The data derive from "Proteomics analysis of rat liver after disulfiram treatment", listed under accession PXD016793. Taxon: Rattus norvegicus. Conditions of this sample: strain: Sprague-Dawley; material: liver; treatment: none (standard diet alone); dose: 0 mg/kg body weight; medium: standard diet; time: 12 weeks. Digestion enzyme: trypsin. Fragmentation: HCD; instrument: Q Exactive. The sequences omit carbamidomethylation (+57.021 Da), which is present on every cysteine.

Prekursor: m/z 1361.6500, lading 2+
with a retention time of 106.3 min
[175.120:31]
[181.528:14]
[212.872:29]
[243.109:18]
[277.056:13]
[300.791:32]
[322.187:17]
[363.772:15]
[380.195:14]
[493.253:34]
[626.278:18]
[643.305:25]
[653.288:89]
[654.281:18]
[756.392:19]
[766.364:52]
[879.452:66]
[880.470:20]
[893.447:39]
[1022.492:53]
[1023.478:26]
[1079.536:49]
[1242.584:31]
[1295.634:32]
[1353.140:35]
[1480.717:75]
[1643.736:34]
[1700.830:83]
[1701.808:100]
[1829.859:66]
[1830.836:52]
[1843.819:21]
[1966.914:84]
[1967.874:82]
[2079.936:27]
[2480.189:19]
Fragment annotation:
ion	m/z
y_1	175.120
b_2	243.109
y_2	322.187
EIH internal	380.195
y_4	493.253
b_6-NH3	626.278
b_6	643.305
y_5	653.288
b_7	756.392
y_6	766.364
y_7	879.452
b_8	893.447
b_9	1022.492
b_11	1242.584
y_11	1295.634
p-NH3++	1353.140
y_13	1480.717
b_15	1643.736
y_15	1700.830
y_16	1829.859
b_17	1843.819
y_17	1966.914
y_22	2480.189
Call: NQTGLEIHEGYGQSETVLICGNFR
Certainty: high
Theoretical neutral mass: 2721.2817 Da
Error: +1.4 ppm
Matched intensity: 67%
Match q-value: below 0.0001